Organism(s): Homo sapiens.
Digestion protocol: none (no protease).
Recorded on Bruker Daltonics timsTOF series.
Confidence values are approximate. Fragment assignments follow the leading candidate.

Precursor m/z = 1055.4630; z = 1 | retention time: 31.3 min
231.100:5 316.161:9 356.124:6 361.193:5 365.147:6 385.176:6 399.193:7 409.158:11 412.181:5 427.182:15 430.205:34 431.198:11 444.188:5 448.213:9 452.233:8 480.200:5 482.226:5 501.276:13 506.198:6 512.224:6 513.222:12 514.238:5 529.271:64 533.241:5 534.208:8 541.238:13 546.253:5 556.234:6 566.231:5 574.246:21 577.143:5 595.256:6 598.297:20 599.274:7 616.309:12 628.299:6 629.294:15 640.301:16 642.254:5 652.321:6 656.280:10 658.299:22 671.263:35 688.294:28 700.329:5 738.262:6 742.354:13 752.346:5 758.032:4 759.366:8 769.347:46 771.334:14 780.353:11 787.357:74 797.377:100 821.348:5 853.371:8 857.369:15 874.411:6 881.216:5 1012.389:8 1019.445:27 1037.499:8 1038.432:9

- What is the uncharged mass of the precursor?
  1054.456 Da, the result of (m/z minus 1.00728) times 1.

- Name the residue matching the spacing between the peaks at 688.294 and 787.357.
  A gap of 99.063 fits valine (V), residue mass 99.068.

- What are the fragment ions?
  a2	231.100
int. PAF	316.161
int. FNV	361.193
a4	399.193
b4	427.182
int. PAFN	430.205
int. FNVS	448.213
y4	482.226
int. PAFNV	529.271
a5	546.253
b5-18	556.234
b5	574.246
int. PAFNVS	616.309
y5	629.294
b6-17	671.263
b6	688.294
y6	700.329
a7	759.366
b7-18	769.347
y7-17	780.353
b7	787.357
y7	797.377
b8-17	857.369
b8	874.411
prec-17	1038.432

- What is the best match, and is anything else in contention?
    EEPAFNVSY	0.99

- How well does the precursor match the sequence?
  A theoretical m/z of 1055.4680 puts the error at -4.8 ppm.

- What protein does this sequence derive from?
  WW domain binding protein VOPP1 (VOPP1, Q96AW1), residues 92 to 100.